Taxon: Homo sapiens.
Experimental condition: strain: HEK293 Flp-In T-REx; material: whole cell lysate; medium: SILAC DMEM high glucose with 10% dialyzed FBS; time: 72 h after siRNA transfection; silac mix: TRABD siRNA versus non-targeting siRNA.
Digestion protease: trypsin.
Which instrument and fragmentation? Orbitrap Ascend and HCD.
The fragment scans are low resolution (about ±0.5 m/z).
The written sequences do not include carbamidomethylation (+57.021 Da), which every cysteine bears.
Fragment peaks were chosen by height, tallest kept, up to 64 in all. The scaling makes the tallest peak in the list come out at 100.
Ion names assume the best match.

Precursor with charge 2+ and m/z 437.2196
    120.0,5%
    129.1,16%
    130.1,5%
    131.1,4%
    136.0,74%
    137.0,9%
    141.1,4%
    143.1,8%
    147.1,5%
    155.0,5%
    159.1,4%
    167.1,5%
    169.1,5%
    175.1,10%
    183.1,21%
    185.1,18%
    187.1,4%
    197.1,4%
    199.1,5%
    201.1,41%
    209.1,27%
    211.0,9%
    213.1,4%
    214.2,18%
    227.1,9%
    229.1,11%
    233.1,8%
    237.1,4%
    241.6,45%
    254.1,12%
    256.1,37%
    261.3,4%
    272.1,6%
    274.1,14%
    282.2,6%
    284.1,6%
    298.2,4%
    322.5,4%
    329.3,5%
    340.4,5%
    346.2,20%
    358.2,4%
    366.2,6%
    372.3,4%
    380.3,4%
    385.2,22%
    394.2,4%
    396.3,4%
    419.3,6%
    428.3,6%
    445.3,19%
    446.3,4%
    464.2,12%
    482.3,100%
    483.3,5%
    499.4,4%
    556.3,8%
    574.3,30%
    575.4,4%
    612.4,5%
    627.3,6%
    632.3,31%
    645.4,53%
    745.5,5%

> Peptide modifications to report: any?
Modified: yes (a heavy SILAC label on R7).

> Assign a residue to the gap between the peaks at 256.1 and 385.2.
With a residue mass of 129.0, glutamate (E) matches the gap of 129.1.

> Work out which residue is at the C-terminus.
Arginine, i.e. R.

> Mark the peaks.
185.1: y1; 256.1: y2; 385.2: y3; 482.3: y4; 241.6: y4 2+; 645.4: y5; 229.1: b2; 464.2: y4-H2O; 627.3: y5-H2O; 211.0: b2-H2O; 201.1: a2; 136.0: imm(Y); 483.3: y4 isotope

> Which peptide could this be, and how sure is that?
EVYPEAR[Label:13C(6)15N(4)], 0.99

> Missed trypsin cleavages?
No missed cleavages.

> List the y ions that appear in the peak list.
y1, y2, y3, y4 and y5.

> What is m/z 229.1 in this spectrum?
It is b2 at m/z 229.1: the first 2 residues (EV), charge 1+.